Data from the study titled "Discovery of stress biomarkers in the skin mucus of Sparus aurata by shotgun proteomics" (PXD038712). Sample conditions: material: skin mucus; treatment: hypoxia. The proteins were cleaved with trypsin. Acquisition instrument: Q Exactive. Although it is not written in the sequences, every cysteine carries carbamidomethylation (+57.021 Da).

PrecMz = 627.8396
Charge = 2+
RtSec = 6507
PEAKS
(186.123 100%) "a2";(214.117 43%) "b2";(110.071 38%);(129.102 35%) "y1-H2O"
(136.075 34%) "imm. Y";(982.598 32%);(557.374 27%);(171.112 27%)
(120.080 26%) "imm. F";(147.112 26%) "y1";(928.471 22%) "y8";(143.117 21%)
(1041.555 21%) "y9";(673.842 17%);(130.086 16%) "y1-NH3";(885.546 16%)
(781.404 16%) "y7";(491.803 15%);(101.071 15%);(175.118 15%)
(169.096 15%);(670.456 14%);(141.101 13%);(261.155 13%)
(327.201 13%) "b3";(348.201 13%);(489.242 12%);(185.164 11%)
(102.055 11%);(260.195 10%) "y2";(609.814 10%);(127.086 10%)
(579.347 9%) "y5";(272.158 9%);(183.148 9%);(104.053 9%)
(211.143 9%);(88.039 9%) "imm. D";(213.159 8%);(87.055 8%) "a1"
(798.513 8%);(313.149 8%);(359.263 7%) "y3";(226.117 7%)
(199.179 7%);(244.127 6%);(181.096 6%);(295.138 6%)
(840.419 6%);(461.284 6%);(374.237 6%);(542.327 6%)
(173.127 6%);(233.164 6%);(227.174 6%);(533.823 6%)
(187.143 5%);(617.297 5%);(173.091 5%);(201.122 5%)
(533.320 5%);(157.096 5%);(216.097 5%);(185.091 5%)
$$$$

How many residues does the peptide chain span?
The peptide has 11 residues.

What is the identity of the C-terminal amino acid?
Lysine (K)

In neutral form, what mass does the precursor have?
First m/z − 1.00728, then × 2: 1253.665 Da.

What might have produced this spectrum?
  NVLFSDGYVLK: firm

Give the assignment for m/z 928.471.
m/z 928.471 is due to y8, that is, the last 8 residues (FSDGYVLK), charge 1+.

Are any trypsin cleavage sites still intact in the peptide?
Count: 0.

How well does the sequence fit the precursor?
Calculated m/z 627.8401 implies an error of -0.7 ppm.

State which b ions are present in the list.
b2 and b3.